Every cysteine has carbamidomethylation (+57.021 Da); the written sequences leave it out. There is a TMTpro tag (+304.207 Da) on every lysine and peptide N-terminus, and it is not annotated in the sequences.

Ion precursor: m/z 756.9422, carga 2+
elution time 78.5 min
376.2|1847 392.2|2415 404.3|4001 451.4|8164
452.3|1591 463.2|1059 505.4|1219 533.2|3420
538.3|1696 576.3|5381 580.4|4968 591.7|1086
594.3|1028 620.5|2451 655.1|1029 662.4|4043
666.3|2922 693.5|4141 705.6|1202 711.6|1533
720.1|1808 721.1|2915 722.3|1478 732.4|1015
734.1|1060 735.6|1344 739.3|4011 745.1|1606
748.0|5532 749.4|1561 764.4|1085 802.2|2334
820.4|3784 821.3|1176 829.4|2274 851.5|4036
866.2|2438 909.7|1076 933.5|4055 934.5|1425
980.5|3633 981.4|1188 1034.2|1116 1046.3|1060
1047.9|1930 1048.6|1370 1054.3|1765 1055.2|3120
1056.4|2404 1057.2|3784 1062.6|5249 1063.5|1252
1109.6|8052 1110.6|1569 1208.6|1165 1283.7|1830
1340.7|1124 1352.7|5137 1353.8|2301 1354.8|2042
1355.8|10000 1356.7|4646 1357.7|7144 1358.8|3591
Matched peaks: 376.2 -> a1, 404.3 -> b1, 451.4 -> y1, 452.3 -> y1 isotope, 505.4 -> a2, 533.2 -> b2, 580.4 -> y2, 662.4 -> b3, 693.5 -> y3, 748.0 -> p-H2O++, 749.4 -> b4, 764.4 -> y4, 820.4 -> b5, 821.3 -> b5 isotope, 851.5 -> y5, 933.5 -> b6, 934.5 -> b6 isotope, 980.5 -> y6, 981.4 -> y6 isotope, 1062.6 -> b7, 1063.5 -> b7 isotope, 1109.6 -> y7, 1110.6 -> y7 isotope
Proposed peptide: VEESAIEK
Confidence in the match: 99%
Mods: only the fixed ones
Precursor error: +0.4 ppm
Intensity explained: 43%
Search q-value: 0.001
Protein: RNA-binding protein 34 (RBM34, P42696)
Position in protein: 298-305
Residues whose order the peaks leave open: none

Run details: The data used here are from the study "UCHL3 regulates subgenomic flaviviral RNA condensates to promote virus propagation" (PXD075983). Taxonomy: Homo sapiens. Conditions of this sample: strain: HEK293; material: streptavidin pulldown of cell lysate; extract: biotinylated proteins (BASU proximity labelling, streptavidin enrichment); mixed conditions: ZIKV sfRNA-BoxB or control RNA motif, Zika virus or mock infection. The digest was prepared with trypsin. MS2 spectra: CID, acquired on Q Exactive HF. Fragment m/z values are accurate only to about 0.5.